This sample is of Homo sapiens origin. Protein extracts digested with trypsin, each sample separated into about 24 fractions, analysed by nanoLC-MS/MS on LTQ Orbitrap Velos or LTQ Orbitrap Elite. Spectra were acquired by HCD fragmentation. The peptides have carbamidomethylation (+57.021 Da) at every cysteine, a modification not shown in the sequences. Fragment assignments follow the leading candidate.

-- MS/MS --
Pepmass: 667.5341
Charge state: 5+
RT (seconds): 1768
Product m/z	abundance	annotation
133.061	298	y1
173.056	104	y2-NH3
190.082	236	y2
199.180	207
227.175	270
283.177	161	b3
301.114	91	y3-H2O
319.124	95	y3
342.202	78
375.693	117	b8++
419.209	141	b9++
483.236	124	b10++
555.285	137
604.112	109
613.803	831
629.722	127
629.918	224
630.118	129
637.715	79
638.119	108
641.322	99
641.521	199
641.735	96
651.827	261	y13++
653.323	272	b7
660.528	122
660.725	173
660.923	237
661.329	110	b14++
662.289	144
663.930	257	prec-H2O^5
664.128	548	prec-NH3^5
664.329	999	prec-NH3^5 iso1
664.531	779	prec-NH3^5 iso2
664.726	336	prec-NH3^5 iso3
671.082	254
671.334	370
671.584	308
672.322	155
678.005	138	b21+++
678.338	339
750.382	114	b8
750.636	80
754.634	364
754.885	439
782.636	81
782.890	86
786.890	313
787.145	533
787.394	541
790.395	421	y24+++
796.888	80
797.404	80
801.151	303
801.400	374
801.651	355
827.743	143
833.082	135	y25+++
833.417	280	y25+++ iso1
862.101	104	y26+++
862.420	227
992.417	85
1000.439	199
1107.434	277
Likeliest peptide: PGKPEGSPSQGGNKPQGPPPHPGKPQGPPPQEGN
How sure: 90%
Could also be: none
Modified residues: none | Mass error: +1.6 ppm | Share of listed intensity explained: 40% | Precursor neutral mass: 3332.634 Da | Residues whose order the peaks leave open: P1-K3, P4-S7, G11-K14, P15-H21, P22-Q31